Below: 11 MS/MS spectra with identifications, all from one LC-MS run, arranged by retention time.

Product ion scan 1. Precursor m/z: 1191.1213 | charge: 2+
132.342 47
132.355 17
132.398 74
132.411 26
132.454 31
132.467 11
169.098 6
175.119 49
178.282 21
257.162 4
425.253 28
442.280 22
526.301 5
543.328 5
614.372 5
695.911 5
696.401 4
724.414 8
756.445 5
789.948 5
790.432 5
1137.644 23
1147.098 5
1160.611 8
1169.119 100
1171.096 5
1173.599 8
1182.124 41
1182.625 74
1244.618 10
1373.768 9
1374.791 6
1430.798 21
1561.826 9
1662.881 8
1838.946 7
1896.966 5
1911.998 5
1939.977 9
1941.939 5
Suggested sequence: VANTSTQTMGPRPAAAAAAATPAVR (prob. 90%)
Modifications: none | Cleavages seen: 9 of 24 | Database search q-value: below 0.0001 | Precursor neutral mass: 2380.228 Da
What each peak is:
- 169.098: int. PA
- 175.119: y1
- 257.162: a3
- 425.253: y4-17
- 442.280: y4
- 526.301: y5-17
- 543.328: y5
- 614.372: y6
- 695.911: y15^2
- 724.414: y16^2
- 756.445: y8
- 789.948: y17^2
- 1137.644: y13
- 1182.124: precursor-18^2
- 1182.625: precursor-17^2
- 1244.618: b12
- 1373.768: y15-17
- 1430.798: y16-17
- 1561.826: y17-17
- 1662.881: y18-17
- 1838.946: b20
- 1939.977: b21

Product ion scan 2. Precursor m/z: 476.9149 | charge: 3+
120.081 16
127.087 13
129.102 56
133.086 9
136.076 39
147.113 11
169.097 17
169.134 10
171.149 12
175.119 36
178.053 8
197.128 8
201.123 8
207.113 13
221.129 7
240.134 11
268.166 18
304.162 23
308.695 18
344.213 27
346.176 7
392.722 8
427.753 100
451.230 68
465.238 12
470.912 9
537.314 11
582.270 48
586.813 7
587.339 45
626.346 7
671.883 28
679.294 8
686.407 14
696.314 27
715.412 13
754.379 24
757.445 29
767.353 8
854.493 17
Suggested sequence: EKKLYANMFER (prob. 99%)
Modifications: none | Cleavages seen: 6 of 10 | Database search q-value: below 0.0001 | Precursor neutral mass: 1427.723 Da
What each peak is:
- 120.081: imm F
- 136.076: imm Y
- 175.119: y1
- 240.134: b2-18
- 304.162: y2
- 451.230: y3
- 470.912: precursor-18^3
- 582.270: y4
- 679.294: y5-17
- 696.314: y5
- 715.412: b6-18
- 767.353: y6
Another precursor seems to contribute: VPAVPETLK (2+, m/z 477.29): y1 147.113, b2 197.128, b3 268.166, y5 587.339, y6 686.407, y7 757.445

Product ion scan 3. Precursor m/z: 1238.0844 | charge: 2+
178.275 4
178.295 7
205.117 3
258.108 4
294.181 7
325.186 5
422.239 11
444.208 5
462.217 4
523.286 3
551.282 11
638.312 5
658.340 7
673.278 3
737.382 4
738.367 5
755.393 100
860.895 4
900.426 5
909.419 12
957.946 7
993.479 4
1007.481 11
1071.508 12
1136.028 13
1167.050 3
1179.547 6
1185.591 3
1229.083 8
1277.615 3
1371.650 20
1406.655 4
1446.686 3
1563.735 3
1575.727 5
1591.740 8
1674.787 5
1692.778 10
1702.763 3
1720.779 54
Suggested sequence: AAGDETGAKVERADGYEPPVQESV (prob. 99%)
Modifications: none | Cleavages seen: 15 of 23 | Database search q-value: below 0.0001 | Precursor neutral mass: 2474.154 Da
What each peak is:
- 205.117: y2
- 258.108: int. QE
- 294.181: int. PPV
- 325.186: int. PVQ
- 422.239: int. PPVQ
- 444.208: y4-18
- 462.217: y4
- 551.282: int. PPVQE
- 638.312: int. PPVQES
- 658.340: y6
- 673.278: b8
- 737.382: y7-18
- 738.367: y7-17
- 755.393: y7
- 860.895: b17^2
- 909.419: b18^2
- 957.946: b19^2
- 1007.481: b20^2
- 1071.508: b21^2
- 1136.028: b22^2
- 1167.050: y22^2
- 1179.547: b23^2
- 1185.591: b12
- 1229.083: precursor-18^2
- 1371.650: b14
- 1446.686: y13
- 1563.735: a16
- 1575.727: y14
- 1591.740: b16
- 1674.787: y15
- 1692.778: a17
- 1702.763: b17-18
- 1720.779: b17

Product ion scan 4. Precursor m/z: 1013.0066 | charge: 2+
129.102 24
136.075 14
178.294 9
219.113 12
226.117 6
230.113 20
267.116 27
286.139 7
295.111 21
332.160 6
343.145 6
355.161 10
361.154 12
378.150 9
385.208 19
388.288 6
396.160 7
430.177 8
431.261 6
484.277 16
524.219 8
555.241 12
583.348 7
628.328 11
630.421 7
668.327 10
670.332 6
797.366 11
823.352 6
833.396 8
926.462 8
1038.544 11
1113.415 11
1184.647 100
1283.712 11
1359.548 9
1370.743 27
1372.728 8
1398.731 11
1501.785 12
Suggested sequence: YMTQMSVPEQAELEKLK (prob. 99%)
Modifications: none | Cleavages seen: 8 of 16 | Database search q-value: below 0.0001 | Precursor neutral mass: 2023.999 Da
What each peak is:
- 129.102: y1-18
- 136.075: imm Y
- 230.113: int. TQ
- 267.116: a2
- 295.111: b2
- 343.145: int. MTQ-18
- 355.161: int. PEQ
- 361.154: int. MTQ
- 378.150: b3-18
- 388.288: y3
- 396.160: b3
- 524.219: b4
- 555.241: int. PEQAE
- 630.421: y5
- 668.327: int. PEQAEL
- 823.352: b7-18
- 1184.647: y10
- 1283.712: y11
- 1370.743: y12
- 1501.785: y13

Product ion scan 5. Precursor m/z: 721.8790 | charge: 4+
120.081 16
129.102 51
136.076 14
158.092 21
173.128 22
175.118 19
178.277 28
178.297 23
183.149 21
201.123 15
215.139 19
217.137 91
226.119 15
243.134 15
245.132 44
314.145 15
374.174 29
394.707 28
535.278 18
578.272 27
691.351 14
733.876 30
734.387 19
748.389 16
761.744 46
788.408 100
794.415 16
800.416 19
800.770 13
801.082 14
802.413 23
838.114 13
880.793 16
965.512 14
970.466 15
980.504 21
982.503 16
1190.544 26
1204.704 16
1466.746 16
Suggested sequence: MLEIDPQKVNIHGGAVSLGHPIGMSGAR (prob. 90%)
Modifications: none | Cleavages seen: 11 of 27 | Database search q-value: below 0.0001 | Precursor neutral mass: 2883.487 Da
What each peak is:
- 158.092: y1-17
- 173.128: int. SL-28
- 175.118: y1
- 201.123: int. SL
- 215.139: int. LE-28
- 217.137: a2
- 226.119: int. PQ
- 243.134: int. LE
- 245.132: b2
- 374.174: b3
- 394.707: y8^2
- 535.278: b15^3
- 578.272: y6
- 691.351: y7
- 733.876: y16^2
- 761.744: y23^3
- 788.408: y8
- 802.413: b15^2
- 880.793: y26^3
- 965.512: y20^2
- 980.504: b19^2
- 1466.746: y16

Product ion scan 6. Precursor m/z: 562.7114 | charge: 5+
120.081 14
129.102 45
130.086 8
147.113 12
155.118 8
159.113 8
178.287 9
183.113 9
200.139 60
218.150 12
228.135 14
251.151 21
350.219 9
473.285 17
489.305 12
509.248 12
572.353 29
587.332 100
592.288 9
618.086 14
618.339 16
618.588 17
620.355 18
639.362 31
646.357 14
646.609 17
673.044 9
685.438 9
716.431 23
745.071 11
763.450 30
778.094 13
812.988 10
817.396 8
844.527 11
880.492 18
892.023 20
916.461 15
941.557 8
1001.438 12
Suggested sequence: NLLHVTDTGVGMTREELVKNLGTIAK (prob. 90%)
Modifications: none | Cleavages seen: 12 of 25 | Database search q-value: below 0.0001 | Precursor neutral mass: 2808.521 Da
What each peak is:
- 129.102: y1-18
- 130.086: y1-17
- 147.113: y1
- 200.139: a2
- 218.150: y2
- 228.135: b2
- 251.151: int. LH
- 350.219: int. LHV
- 489.305: y5
- 587.332: y16^3
- 620.355: y17^3
- 639.362: y18^3
- 673.044: y19^3
- 716.431: y7
- 745.071: y21^3
- 778.094: y22^3
- 844.527: y8
- 880.492: y16^2

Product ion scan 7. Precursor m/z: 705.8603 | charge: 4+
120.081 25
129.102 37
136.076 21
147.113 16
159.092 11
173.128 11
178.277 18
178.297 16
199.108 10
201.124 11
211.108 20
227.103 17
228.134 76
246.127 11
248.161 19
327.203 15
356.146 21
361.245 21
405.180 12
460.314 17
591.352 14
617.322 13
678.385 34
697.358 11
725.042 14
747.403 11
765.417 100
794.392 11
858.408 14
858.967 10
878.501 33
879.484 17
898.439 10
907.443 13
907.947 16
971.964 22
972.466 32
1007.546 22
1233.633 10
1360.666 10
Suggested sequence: VQVEYKGEMKTFFPEEISSMVLTK (prob. 99%)
Modifications: none | Cleavages seen: 13 of 23 | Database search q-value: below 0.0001 | Precursor neutral mass: 2819.412 Da
What each peak is:
- 120.081: imm F
- 129.102: y1-18
- 136.076: imm Y
- 147.113: y1
- 173.128: int. IS-28
- 199.108: int. PE-28
- 201.124: int. IS
- 211.108: b2-17
- 227.103: int. PE
- 228.134: b2
- 248.161: y2
- 327.203: b3
- 356.146: int. PEE
- 361.245: y3
- 405.180: int. SSMV
- 460.314: y4
- 591.352: y5
- 617.322: y11^2
- 678.385: y6
- 747.403: b6
- 765.417: y7
- 794.392: b13^2
- 878.501: y8
- 898.439: b15-18^2
- 907.443: b15^2
- 907.947: b15^2+i
- 971.964: b16^2
- 972.466: b16^2+i
- 1007.546: y9
- 1233.633: y11

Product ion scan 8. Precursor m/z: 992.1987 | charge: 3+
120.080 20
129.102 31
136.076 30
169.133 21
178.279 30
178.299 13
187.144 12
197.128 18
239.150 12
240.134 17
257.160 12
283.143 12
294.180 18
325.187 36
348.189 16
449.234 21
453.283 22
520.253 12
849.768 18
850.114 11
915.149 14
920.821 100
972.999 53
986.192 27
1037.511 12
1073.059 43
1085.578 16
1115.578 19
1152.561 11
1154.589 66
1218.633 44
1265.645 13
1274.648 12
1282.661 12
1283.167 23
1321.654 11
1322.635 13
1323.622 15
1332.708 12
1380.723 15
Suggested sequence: LTPVQKYSIPIVLAGRDLMAC[Carbamidomethyl]AQTGSGK (prob. 90%)
Modifications: carbamidomethylation on C21 | Cleavages seen: 8 of 27 | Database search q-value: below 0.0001 | Precursor neutral mass: 2973.574 Da
What each peak is:
- 129.102: y1-18
- 136.076: imm Y
- 187.144: a2
- 197.128: b2-18
- 257.160: int. QK
- 294.180: b3-18
- 325.187: int. PVQ
- 348.189: y4
- 449.234: y5
- 453.283: int. PVQK
- 920.821: y26^3
- 972.999: y19^2
- 986.192: precursor-18^3
- 1073.059: y21^2
- 1154.589: y22^2
- 1218.633: y23^2
- 1282.661: y24^2
- 1283.167: y24^2+i
- 1380.723: y26^2

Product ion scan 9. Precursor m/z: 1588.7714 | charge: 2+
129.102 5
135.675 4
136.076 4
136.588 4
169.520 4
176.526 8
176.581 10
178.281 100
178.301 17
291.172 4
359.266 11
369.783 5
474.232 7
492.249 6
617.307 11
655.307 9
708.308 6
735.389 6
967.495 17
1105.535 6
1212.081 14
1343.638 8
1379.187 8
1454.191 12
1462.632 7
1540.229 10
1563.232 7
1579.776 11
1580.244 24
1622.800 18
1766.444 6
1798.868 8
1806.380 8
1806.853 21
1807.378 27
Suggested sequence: SLGYAYVNFQQPADAERALDTMNFDVIK (prob. 90%)
Modifications: none | Cleavages seen: 7 of 27 | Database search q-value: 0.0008 | Precursor neutral mass: 3175.528 Da
What each peak is:
- 129.102: y1-18
- 136.076: imm Y
- 359.266: y3
- 474.232: b5-18
- 492.249: b5
- 655.307: b6
- 735.389: y6
- 967.495: y8
- 1105.535: b20^2
- 1212.081: y21^2
- 1343.638: b24-17^2
- 1579.776: precursor-18^2
- 1580.244: precursor-17^2
- 1622.800: y14

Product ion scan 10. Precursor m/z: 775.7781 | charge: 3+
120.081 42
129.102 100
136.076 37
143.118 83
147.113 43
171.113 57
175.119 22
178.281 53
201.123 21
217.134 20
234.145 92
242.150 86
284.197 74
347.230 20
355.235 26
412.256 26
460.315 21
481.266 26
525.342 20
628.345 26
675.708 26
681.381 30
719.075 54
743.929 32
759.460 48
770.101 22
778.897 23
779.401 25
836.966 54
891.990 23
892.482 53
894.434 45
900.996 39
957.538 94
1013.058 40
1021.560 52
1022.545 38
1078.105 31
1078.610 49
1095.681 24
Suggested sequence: GLLQLQWKQDLDKGLELISK (prob. 99%)
Modifications: none | Cleavages seen: 11 of 19 | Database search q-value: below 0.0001 | Precursor neutral mass: 2324.312 Da
What each peak is:
- 129.102: y1-18
- 143.118: a2
- 147.113: y1
- 171.113: b2
- 201.123: int. IS
- 234.145: y2
- 242.150: int. LQ
- 284.197: b3
- 347.230: y3
- 355.235: int. LLQ
- 412.256: b4
- 460.315: y4
- 525.342: b5
- 681.381: y17^3
- 719.075: y18^3
- 743.929: y13^2
- 759.460: y7
- 770.101: precursor-17^3
- 836.966: y14^2
- 891.990: y15-18^2
- 892.482: y15-17^2
- 900.996: y15^2
- 957.538: y16^2
- 1013.058: y17-17^2
- 1021.560: y17^2
- 1078.105: y18^2
- 1078.610: b9-17

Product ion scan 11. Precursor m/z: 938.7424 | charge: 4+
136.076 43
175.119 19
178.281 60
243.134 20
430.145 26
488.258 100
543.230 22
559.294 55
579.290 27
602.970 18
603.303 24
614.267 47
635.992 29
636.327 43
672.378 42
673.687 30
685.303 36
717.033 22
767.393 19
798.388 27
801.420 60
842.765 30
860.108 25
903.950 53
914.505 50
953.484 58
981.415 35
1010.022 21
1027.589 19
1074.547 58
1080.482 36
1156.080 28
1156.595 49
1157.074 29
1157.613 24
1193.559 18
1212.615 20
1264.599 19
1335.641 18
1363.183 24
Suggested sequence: KGNYAERVGAGAPVYMAAVLEYLTAEILELAGNAAR (prob. 90%)
Modifications: none | Cleavages seen: 16 of 35 | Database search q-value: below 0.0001 | Precursor neutral mass: 3750.940 Da
What each peak is:
- 136.076: imm Y
- 175.119: y1
- 243.134: int. LE
- 488.258: y5
- 559.294: y6
- 579.290: b17^3
- 602.970: b18^3
- 603.303: b18^3+i
- 635.992: b19^3
- 636.327: b13^2
- 672.378: y7
- 673.687: b20^3
- 767.393: b15^2
- 801.420: y8
- 903.950: b18^2
- 914.505: y9
- 953.484: b19^2
- 1010.022: b20^2
- 1027.589: y10
- 1074.547: b21^2
- 1156.080: b22^2
- 1212.615: b23^2
- 1363.183: b26^2

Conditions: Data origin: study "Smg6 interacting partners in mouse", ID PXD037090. The sample was taken from Mus musculus. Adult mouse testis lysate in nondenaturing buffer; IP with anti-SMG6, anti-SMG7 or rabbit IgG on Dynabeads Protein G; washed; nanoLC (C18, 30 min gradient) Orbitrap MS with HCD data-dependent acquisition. Sample details: material: chromatoid body from testis; genotype: control (Smg6 floxed, Ngn3-Cre negative); extract: DDX4 immunoprecipitation (chromatoid body isolation). The protein sample was treated with trypsin for digestion. MS2 spectra: HCD, acquired on LTQ Orbitrap Elite.